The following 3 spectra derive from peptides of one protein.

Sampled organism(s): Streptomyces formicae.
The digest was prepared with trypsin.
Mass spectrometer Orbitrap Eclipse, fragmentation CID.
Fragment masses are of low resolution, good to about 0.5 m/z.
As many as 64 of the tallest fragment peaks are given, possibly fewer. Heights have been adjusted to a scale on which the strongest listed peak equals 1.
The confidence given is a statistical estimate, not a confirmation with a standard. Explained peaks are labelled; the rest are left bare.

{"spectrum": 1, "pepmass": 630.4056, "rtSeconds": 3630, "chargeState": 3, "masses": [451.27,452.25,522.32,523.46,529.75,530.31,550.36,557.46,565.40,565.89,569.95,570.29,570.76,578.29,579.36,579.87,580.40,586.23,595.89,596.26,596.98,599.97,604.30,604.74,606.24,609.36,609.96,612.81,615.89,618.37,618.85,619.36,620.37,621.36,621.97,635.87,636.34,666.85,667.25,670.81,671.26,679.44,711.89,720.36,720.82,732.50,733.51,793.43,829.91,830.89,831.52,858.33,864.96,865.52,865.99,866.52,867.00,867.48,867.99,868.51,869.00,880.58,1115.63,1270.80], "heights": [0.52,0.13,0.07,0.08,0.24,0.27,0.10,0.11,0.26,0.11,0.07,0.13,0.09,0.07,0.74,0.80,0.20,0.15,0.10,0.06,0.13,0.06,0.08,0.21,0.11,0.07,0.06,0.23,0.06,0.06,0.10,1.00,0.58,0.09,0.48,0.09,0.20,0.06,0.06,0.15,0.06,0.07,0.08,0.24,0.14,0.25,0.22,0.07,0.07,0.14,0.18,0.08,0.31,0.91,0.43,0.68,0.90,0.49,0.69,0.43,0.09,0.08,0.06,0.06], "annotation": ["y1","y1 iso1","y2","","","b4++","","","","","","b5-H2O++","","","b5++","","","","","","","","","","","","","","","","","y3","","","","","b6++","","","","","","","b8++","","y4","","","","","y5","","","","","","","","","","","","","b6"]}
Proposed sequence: (tmtpro)-YK(tmtpro)GTVLPAK(tmtpro) [very strong, 99%]

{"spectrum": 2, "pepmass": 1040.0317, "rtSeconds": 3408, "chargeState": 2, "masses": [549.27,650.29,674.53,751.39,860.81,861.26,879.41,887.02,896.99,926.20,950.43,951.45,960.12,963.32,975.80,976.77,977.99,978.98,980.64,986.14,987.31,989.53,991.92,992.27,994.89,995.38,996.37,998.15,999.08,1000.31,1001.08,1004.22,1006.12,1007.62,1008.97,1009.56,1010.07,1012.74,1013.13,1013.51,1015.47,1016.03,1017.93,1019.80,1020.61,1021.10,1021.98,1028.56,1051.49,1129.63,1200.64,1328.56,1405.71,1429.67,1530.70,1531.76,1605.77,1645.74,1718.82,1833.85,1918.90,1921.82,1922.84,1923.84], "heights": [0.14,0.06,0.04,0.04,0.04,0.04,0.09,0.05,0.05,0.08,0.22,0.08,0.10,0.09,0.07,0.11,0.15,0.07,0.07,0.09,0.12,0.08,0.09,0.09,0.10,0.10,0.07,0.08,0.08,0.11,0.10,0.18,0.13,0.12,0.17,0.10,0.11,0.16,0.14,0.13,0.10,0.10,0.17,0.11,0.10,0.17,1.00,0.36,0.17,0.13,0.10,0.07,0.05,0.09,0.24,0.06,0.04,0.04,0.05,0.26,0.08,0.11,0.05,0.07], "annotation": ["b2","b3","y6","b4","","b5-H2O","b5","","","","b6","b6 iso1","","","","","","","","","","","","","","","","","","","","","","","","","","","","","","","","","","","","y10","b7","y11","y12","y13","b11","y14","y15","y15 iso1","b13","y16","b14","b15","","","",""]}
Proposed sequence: (tmtpro)-EDTTQATPAGETVLDAR [very strong, 99%]

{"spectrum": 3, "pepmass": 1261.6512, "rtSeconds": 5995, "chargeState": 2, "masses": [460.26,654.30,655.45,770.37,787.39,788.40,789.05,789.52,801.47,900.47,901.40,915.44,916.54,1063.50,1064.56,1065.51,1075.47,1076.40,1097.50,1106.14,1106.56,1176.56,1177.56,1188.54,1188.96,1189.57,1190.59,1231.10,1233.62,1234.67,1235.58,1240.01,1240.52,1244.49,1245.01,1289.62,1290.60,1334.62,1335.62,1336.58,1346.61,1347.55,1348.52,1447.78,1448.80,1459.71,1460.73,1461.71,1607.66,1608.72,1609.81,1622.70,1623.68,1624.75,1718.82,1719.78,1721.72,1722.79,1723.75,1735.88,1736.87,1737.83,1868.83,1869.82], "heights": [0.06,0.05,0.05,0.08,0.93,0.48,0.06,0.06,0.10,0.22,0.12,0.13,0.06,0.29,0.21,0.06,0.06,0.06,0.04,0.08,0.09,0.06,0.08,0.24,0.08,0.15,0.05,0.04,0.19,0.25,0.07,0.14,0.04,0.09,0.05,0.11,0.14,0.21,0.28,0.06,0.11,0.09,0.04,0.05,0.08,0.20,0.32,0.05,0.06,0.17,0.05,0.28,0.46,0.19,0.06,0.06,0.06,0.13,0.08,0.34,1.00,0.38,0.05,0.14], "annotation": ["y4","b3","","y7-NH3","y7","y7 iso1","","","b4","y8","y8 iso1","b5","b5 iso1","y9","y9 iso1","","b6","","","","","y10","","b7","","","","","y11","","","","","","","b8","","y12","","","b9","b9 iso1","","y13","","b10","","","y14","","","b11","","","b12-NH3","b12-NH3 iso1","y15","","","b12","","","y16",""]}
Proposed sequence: (tmtpro)-TTFFNC(cam)LTGLYIPTEGEVR [very strong, 99%]

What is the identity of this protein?
Branched-chain amino acid transport ATP-binding protein LivG (KY5_1967, A0A291Q666).

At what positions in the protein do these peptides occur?
EDTTQATPAGETVLDAR (8-24), TTFFNCLTGLYIPTEGEVR (60-78), YKGTVLPAK (79-87).

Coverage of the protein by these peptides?
45 of 273 amino acid residues (16%).